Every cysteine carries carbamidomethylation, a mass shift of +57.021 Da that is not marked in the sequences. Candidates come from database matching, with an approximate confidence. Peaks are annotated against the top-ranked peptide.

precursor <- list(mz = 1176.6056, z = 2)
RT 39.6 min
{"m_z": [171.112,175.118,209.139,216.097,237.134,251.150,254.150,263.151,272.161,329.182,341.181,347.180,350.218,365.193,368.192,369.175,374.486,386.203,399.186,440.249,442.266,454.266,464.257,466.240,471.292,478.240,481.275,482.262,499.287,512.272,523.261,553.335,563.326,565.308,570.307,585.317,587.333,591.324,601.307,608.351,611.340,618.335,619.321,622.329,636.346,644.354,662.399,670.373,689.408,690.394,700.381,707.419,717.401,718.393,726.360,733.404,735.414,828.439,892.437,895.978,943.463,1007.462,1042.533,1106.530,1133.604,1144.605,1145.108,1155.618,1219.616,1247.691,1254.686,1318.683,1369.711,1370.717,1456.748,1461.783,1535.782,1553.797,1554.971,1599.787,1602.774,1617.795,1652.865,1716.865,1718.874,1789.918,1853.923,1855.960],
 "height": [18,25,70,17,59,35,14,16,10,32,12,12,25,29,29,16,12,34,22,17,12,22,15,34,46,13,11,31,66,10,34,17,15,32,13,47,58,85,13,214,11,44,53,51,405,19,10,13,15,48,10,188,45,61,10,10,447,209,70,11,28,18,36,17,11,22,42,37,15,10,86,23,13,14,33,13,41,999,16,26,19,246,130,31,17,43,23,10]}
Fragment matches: y1 175.118; y5 587.333; y8 892.437; y9 1007.462; y10 1106.530; y11 1219.616; y12 1318.683; y15 1617.795; y16 1716.865; y17 1853.923; b2 171.112; b3 272.161; b4 386.203; b5 499.287; b6 636.346; b7 735.414; y5-NH3 570.307; y6-CH4SO 670.373; y8-CH4SO 828.439; y9-CH4SO 943.463; y10-CH4SO 1042.533; y11-CH4SO 1155.618; y11-H2O(2+) 601.307; y12-CH4SO 1254.686; y13-CH4SO 1369.711; y14-CH4SO 1456.748; y15-CH4SO 1553.797; y15-H2O 1599.787; y16-CH4SO 1652.865; y17-CH4SO 1789.918; b3-H2O 254.150; b4-H2O 368.192; b4-NH3 369.175; b5-H2O 481.275; b5-NH3 482.262; b6-H2O 618.335; b6-NH3 619.321; b7-H2O 717.401; b7-NH3 718.393; a5 471.292; a6 608.351; a7 707.419; parent-CH4SO(2+) 1144.605; internal-ITN 329.182; internal-LHV 350.218; internal-NLH 365.193; internal-VPSD 399.186; internal-ITNL 442.266; internal-NLHV 464.257; internal-TNLH 466.240; internal-PSDVI 512.272; internal-PSDVIV 611.340; parent-CH4SO(2+) M+1 1145.108; y13-CH4SO M+1 1370.717
Suggested sequence: GITNLHVPSDVIVDASM[Oxidation]PAMIR (very high, 98%)
Modifications: oxidation on M17; Mass error: -0.5 ppm; Explained intensity: 83%; Backbone bonds with an ion: 13 of 21; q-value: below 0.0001; Source protein: Isocitrate dehydrogenase [NADP] (Fjoh_2181, A5FHV4)

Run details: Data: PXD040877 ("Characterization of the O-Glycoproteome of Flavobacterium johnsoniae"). The specimen is from Flavobacterium johnsoniae UW101. The study characterises the O-glycoproteome of the gliding Bacteroidota bacterium Flavobacterium johnsoniae, identifying glycosylation sites and the major glycan structure. Cells were fractionated into membrane (cell envelope), soluble and culture fluid fractions. Each fraction was separated by SDS-PAGE into 12 bands and analysed. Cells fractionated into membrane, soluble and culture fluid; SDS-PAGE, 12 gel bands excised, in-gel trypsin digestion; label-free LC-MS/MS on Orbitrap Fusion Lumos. Experimental condition: strain: UW101; extract: SDS-PAGE gel bands, trypsin digest. Cleaved with trypsin. Which instrument? Orbitrap Fusion Lumos.